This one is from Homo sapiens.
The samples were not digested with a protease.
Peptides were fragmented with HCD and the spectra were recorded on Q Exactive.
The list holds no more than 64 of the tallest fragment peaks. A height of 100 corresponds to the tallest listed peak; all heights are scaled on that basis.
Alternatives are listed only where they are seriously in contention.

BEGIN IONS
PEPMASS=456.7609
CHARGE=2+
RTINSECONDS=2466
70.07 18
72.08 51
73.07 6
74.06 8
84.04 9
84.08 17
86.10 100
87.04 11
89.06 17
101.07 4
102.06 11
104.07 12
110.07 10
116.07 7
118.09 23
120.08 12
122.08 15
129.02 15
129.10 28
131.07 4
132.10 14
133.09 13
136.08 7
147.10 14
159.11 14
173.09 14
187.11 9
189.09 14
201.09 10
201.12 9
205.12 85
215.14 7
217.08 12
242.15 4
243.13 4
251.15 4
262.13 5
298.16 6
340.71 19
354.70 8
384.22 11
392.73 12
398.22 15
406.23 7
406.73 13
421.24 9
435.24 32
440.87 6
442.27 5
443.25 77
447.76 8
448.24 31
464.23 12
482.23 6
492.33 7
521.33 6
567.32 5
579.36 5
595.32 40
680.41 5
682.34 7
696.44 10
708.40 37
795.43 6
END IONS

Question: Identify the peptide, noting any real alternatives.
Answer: SEKHLISV
Estimated confidence: highly likely, 95%
Alternative assignments: none

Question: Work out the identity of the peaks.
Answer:
72.08  immonium V
84.04  immonium E-H2O
84.08  immonium K-NH3
86.10  immonium L/I
102.06  immonium E
110.07  immonium H
118.09  y1
187.11  y2-H2O
189.09  a2
201.12  internal IS
205.12  y2
217.08  b2
251.15  internal HL
298.16  b5^2
354.70  b6^2
398.22  b7^2
447.76  prec-H2O^2
464.23  b4-H2O
492.33  internal KHLI
567.32  a5
595.32  b5
696.44  y6
708.40  b6
795.43  b7